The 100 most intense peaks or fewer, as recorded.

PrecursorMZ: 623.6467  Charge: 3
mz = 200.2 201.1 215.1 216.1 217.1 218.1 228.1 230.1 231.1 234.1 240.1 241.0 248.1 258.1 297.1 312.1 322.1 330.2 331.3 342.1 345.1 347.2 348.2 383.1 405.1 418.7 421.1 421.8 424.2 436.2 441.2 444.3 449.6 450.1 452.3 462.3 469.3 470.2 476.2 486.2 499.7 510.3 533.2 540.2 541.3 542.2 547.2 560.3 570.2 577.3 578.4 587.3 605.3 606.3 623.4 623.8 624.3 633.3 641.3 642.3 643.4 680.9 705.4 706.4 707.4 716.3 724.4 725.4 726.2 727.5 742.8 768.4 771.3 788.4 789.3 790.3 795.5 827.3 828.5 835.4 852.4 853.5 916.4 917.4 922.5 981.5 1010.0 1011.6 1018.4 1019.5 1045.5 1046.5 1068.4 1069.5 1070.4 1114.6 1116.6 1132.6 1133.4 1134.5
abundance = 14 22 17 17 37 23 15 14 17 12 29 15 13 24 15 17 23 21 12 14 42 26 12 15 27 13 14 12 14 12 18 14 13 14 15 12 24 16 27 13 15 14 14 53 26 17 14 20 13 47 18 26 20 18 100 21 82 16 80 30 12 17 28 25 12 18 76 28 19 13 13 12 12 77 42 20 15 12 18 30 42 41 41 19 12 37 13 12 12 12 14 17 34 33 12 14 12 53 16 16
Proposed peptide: ESLKEEEHPKEEEKK [0.98]
Mods: none; Elemental formula: C79H129N21O31; Monoisotopic mass: 1867.9163 Da; Cleavages seen: 7 of 14; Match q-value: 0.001; Protein match: Sperm-associated antigen 17 (SPAG17, Q6Q759); Residues: 1189-1203; Organism: Homo sapiens; Precursor neutral mass: 1867.918 Da
Interpreted peaks: 540.2 b9 2+ | 577.3 y9 2+ | 217.1 b2 | 587.3 b5 | 330.2 b3 | 441.2 b4-NH3 | 716.3 b6 | 312.1 b3-H2O | 444.3 y7 2+ | 533.2 y4

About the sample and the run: The sample was obtained from Homo sapiens. Recorded for this sample: strain: HEK293A; material: cells; genotype: co-transfected NTD-RRP1B and CTD-PP1g split TurboID; treatment: biotin labeling; time: 4 h biotin labeling; extract: streptavidin affinity purification, on-bead digestion. The digesting enzyme was trypsin. The spectra come from LTQ Orbitrap, and fragmentation was by HCD. Fragments were measured at unit resolution, so match them within 0.5 m/z.